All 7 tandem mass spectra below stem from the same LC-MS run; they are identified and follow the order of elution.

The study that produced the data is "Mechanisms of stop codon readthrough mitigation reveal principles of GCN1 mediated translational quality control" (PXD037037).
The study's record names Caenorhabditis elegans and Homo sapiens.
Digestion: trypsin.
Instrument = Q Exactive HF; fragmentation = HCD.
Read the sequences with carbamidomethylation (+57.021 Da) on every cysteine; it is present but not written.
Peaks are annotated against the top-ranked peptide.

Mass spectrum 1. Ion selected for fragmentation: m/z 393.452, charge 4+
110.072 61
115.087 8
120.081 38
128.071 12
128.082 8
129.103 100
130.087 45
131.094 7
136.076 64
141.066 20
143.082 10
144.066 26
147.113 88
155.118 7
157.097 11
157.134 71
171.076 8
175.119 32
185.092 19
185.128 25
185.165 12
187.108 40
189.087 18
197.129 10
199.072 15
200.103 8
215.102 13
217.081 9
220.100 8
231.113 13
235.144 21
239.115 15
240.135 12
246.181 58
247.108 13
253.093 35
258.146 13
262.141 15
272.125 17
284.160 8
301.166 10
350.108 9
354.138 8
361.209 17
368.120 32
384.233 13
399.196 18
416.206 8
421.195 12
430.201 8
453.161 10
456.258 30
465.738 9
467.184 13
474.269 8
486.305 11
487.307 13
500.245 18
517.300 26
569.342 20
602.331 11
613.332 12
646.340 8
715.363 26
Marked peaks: {"y1": 147.11, "y2": 262.14, "y3": 399.20, "y3(2+)": 200.10, "y4": 500.25, "y5": 613.33, "b2": 253.09, "b3": 368.12, "b4": 467.18, "b7(2+)": 430.20, "y1-H2O": 129.10, "y1-NH3": 130.09, "b3-H2O": 350.11, "b7-H2O(2+)": 421.20, "int. THD": 354.14, "Imm-H": 110.07, "Imm-Y": 136.08}
Plausible peptides: {"HDDVTKYVITHDK": "99%"}
PTMs: none
Calculated mass: 1569.7787 Da
Matched intensity: 40%
Residues whose order the peaks leave open: H1-D2, T5-Y7

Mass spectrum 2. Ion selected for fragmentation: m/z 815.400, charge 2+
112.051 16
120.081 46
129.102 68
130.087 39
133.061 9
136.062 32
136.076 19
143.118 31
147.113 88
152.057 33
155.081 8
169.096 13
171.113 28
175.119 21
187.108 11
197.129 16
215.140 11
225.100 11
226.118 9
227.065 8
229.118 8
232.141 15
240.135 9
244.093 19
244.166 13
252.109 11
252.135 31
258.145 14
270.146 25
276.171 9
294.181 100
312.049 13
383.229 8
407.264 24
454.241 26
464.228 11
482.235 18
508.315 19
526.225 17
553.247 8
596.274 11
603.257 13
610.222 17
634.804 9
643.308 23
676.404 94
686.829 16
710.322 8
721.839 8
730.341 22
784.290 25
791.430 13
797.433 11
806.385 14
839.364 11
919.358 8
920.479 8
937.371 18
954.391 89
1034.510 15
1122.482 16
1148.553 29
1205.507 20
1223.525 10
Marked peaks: {"y1": 147.11, "y2": 294.18, "y3": 407.26, "y4": 508.32, "y6": 676.40, "y7": 791.43, "y8": 920.48, "y9": 1034.51, "y10": 1148.55, "y11(2+)": 643.31, "y12(2+)": 686.83, "y13(2+)": 730.34, "b2": 171.11, "b3": 258.15, "b5": 482.24, "b6": 596.27, "b7": 710.32, "b8": 839.36, "b9": 954.39, "b10(2+)": 526.23, "b11": 1122.48, "b12": 1223.53, "y1-H2O": 129.10, "y1-NH3": 130.09, "y2-H2O": 276.17, "y11-NH3(2+)": 634.80, "b3-H2O": 240.14, "b5-H2O": 464.23, "b9-NH3": 937.37, "b12-H2O(2+)": 603.26, "a2": 143.12, "a5": 454.24, "prec-H2O(2+)": 806.39, "int. PA": 169.10, "int. VS": 187.11, "int. TL-H2O": 197.13, "int. TL": 215.14, "int. SH": 225.10, "int. NE": 244.09, "int. HN": 252.11, "int. PAT-H2O": 252.14, "int. PAT": 270.15, "int. PATL": 383.23, "Imm-F": 120.08}
Plausible peptides: {"AVSSHNNEDPATLFK": "99%"}
PTMs: none
Calculated mass: 1628.7794 Da
Matched intensity: 79%
Residues whose order the peaks leave open: A1-V2

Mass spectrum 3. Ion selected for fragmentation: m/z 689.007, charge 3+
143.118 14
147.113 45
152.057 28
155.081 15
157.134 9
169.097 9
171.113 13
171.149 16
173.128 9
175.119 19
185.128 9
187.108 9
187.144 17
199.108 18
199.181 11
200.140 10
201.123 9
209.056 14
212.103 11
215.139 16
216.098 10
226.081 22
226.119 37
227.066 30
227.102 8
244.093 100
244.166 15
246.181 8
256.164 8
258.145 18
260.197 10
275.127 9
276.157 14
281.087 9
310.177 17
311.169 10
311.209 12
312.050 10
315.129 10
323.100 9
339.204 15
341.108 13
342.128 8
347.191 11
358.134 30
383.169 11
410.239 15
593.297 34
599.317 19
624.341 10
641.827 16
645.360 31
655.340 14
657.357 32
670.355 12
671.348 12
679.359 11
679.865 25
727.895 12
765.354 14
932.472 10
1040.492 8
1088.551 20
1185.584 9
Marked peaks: {"y1": 175.12, "y5": 599.32, "y6": 670.36, "y11": 1185.58, "y11(2+)": 593.30, "y12(2+)": 641.83, "b4": 383.17, "b8-H2O": 765.35}
Plausible peptides: {"SSHAAEVTPPPASYAPETPR": "90%"}
PTMs: none
Calculated mass: 2063.9912 Da
Matched intensity: 13%
Residues whose order the peaks leave open: S1-A4, A5-T8, P10-Y14, P16-P19

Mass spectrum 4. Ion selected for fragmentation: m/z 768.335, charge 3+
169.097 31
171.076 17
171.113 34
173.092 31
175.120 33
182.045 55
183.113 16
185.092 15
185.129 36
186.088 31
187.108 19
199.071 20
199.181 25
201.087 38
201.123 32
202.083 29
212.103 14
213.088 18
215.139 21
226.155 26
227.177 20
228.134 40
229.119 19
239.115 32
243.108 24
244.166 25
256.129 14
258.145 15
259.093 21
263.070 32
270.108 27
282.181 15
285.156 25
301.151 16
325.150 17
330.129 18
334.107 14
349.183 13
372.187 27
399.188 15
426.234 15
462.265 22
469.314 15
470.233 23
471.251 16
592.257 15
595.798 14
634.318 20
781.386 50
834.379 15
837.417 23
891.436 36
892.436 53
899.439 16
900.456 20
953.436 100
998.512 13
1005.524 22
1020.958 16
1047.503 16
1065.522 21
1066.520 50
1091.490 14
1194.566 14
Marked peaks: {"y5": 592.26, "y7": 834.38, "y9": 1091.49, "y17(2+)": 1020.96, "b2": 263.07, "b3": 334.11, "b2-CH4SO": 199.07, "b3-CH4SO": 270.11}
Plausible peptides: {"DM[Oxidation]AEELESYKQELEESNDK": "90%"}
PTMs: oxidation on M2
Calculated mass: 2301.9795 Da
Matched intensity: 10%
Residues whose order the peaks leave open: D1-M2, E4-K10, Q11-E12, L13-E14, E15-K19

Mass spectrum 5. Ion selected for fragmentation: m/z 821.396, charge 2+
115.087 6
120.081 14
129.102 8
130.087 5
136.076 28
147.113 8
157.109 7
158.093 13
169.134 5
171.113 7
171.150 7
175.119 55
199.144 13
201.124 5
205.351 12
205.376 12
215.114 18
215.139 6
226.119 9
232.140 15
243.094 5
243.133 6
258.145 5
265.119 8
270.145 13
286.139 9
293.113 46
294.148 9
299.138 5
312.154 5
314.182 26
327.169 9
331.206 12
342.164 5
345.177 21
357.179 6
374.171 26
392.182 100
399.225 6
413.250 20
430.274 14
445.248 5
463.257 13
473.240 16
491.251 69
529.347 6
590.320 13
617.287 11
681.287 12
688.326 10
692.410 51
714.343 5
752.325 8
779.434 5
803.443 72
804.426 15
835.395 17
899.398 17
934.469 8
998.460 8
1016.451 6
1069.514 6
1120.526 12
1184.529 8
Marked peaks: {"y1": 147.11, "y2": 294.15, "y6": 681.29, "y7": 752.33, "y8": 899.40, "y9": 998.46, "y11": 1184.53, "b4": 345.18, "y1-H2O": 129.10, "y1-NH3": 130.09, "y6-CH4SO": 617.29, "y7-CH4SO": 688.33, "y8-CH4SO": 835.40, "y9-CH4SO": 934.47, "y11-CH4SO": 1120.53, "b3-H2O": 270.15, "b4-H2O": 327.17, "Imm-F": 120.08}
Plausible peptides: {"SSLGIDAVFAGTNDM[Oxidation]K": "90%"}
PTMs: oxidation on M15
Calculated mass: 1640.7716 Da
Matched intensity: 20%
Residues whose order the peaks leave open: S1-G4, D6-A7, G11-D14

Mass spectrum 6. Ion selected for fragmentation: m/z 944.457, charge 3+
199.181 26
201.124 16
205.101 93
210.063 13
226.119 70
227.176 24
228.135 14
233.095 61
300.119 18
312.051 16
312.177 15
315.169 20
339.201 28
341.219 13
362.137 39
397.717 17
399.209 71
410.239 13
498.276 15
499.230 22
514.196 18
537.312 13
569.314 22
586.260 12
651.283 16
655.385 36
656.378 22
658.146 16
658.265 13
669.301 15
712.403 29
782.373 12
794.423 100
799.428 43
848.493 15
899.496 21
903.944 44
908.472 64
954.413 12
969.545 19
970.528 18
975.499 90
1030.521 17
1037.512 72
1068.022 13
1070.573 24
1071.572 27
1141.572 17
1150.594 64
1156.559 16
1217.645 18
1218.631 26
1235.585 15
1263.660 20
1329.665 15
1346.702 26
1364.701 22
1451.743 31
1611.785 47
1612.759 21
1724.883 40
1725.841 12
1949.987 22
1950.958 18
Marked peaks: {"y2": 312.18, "y3": 399.21, "y4": 498.28, "y5": 569.31, "y7": 794.42, "y7(2+)": 397.72, "y8": 908.47, "y9": 1037.51, "y10": 1150.59, "y11": 1263.66, "y13": 1451.74, "y14": 1611.79, "y15": 1724.88, "y17": 1949.99, "y17(2+)": 975.50, "y19(2+)": 1068.02, "y20(2+)": 1141.57, "b2": 233.10, "b3": 362.14, "y12-H2O": 1346.70, "y18-H2O(2+)": 1030.52, "a2": 205.10, "int. LL-CO": 199.18, "int. QP": 226.12, "int. LL": 227.18, "int. PQL": 339.20, "int. PQLC": 499.23, "int. PQLCS": 586.26}
Plausible peptides: {"TMESTFGQPQLCSTLLENPQAVSHR": "99%"}
PTMs: only the fixed ones
Calculated mass: 2830.3378 Da
Matched intensity: 62%
Residues whose order the peaks leave open: T1-M2, S4-T5, G7-Q8, P9-Q10, S13-T14, P19-Q20, H24-R25

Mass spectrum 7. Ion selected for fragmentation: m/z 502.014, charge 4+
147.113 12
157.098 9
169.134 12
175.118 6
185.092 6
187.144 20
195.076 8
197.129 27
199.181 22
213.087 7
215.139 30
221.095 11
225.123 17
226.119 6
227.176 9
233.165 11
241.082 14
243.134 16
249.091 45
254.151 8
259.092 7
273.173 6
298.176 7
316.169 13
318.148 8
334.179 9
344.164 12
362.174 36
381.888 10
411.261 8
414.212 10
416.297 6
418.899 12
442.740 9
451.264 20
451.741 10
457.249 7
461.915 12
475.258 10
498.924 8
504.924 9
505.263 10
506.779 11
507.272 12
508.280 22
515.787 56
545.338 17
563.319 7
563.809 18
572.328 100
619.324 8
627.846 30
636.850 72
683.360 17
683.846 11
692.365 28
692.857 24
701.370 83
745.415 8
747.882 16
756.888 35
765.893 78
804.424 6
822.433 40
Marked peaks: {"y1": 147.11, "y3": 416.30, "y4": 545.34, "y4(2+)": 273.17, "y6": 745.42, "y7(2+)": 451.26, "y8(2+)": 515.79, "y9(2+)": 572.33, "y9(3+)": 381.89, "y10(2+)": 636.85, "y11(2+)": 701.37, "y12(2+)": 765.89, "y13(2+)": 822.43, "b2": 249.09, "b3": 362.17, "b4": 475.26, "y8-H2O(2+)": 506.78, "y8-NH3(2+)": 507.27, "y9-H2O(2+)": 563.32, "y9-NH3(2+)": 563.81, "y10-H2O(2+)": 627.85, "y11-H2O(2+)": 692.37, "y11-NH3(2+)": 692.86, "y12-H2O(2+)": 756.89, "b2-CH4SO": 185.09, "b3-CH4SO": 298.18, "b3-H2O": 344.16, "b4-CH4SO": 411.26, "b4-H2O": 457.25, "a2": 221.10, "a3": 334.18, "int. TL-CO": 187.14, "int. TL-H2O": 197.13, "int. LL-CO": 199.18, "int. TL": 215.14, "int. LE-H2O": 225.12, "int. LL": 227.18, "int. EE-H2O": 241.08, "int. LE": 243.13, "int. EE": 259.09}
Plausible peptides: {"M[Oxidation]TLLEEELERAEERLK": "99%"}
PTMs: oxidation on M1
Calculated mass: 2004.0198 Da
Matched intensity: 80%
Residues whose order the peaks leave open: M1-T2, A11-E12, R14-L15